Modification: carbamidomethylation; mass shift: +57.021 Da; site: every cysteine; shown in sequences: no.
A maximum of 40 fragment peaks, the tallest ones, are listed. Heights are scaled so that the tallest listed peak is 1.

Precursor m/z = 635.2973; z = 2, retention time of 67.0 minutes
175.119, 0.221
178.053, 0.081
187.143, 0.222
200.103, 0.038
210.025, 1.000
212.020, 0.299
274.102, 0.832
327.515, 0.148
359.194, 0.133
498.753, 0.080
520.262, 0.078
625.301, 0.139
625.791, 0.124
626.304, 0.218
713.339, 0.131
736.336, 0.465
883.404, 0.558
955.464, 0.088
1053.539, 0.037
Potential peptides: {"TGDIFSEGCRK": 0.90}
Mods: only the fixed ones
Elemental formula: C52H84N16O19S
Calculated monoisotopic mass: 1268.5819 Da
Precursor mass error: -1.5 ppm
Intensity explained: 41%
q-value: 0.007
Source protein: 3-isopropylmalate dehydrogenase (leuB, Q88LE5)
Location: 333-343
Taxon: Pseudomonas putida
Precursor neutral mass: 1268.580 Da
Residues whose order the peaks leave open: T1-D3, S6-E7, G8-K11
Peak assignments: 520.262 [y_4], 736.336 [y_6 +SE], 883.404 [y_7 +F], 498.753 [y_8++ +I], 274.102 [b_3 +TGD]

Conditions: Organism: Pseudomonas putida KT2440. Recorded for this sample: strain: PaW85 (KT2440 isogenic); material: whole cells; genotype: wild type; medium: M9 glucose + casamino acids; time: mid-log phase. Protease: trypsin. Analysis was carried out on LTQ Orbitrap XL.